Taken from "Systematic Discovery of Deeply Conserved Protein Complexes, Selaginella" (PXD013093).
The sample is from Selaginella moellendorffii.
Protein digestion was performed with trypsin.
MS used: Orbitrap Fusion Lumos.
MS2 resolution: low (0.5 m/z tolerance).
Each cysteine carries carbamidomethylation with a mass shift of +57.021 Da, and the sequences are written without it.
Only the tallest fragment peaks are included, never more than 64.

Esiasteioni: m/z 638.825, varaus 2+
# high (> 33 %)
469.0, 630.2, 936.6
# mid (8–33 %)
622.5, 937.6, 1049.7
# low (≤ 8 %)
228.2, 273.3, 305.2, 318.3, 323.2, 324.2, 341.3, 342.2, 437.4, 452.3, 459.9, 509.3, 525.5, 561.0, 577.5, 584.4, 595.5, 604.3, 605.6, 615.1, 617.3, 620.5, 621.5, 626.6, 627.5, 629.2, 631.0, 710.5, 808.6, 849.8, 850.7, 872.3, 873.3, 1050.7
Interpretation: QVIPEDSFVDK, probability 0.90
Modifications: none | Intensity explained: 78% | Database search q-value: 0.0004 | Measured neutral mass: 1275.635 Da | Order not shown by the fragments: Q1-V2, P4-K11
Ions assigned: 228.2 b2, 323.2 b3-H2O, 324.2 b3-NH3, 341.3 b3, 469.0 y8 2+, 525.5 y9 2+, 630.2 precursor-H2O 2+, 936.6 y8, 937.6 y8 13C, 1049.7 y9, 1050.7 y9 13C